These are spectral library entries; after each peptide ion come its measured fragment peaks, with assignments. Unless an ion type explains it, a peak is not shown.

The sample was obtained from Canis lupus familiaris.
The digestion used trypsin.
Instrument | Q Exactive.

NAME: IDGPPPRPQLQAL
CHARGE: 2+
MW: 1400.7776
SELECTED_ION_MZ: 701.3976
101.0717 311 immonium Q
132.1022 484 y1
201.1234 194 a2
203.1396 435 y2
229.1178 309 b2
252.1344 68 internal GPP
270.1089 71 internal DGP
286.1396 210 b3
313.1878 260 y3-H2O
470.7549 69 b9-H2O^2
733.3946 69 b7
922.5475 500 y8
958.5123 297 b9
1002.5655 202 y9-NH3
1019.5995 1000 y9
1043.6017 283 a10
1071.5963 262 b10
1173.6752 322 y11
1199.6575 99 b11
Est. probability: 99%

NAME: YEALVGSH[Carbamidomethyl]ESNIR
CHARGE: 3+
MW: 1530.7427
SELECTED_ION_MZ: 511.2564
102.0554 44 immonium E
110.0720 18 immonium H
136.0758 1000 immonium Y
157.1335 126 internal AL-CO
173.0923 26 internal EA-CO
175.1190 96 y1
185.1293 140 internal AL
201.0871 66 internal EA
265.1180 257 a2
282.1189 18 internal SH[Carbamidomethyl]
293.1125 129 b2
314.1703 42 internal EAL
364.1536 17 b3
406.7031 118 y6^2
450.2200 127 y7^2
478.7318 166 y8^2
489.2788 82 y4
519.7537 16 y9-NH3^2
528.2655 167 y9^2
576.3056 16 b5
584.8054 19 y10^2
585.3093 20 y10^2 isotope
618.3214 114 y5
620.3222 73 y11^2
812.3911 55 y6
899.4260 67 y7
956.4545 164 y8
1055.5106 51 y9
Est. probability: 90%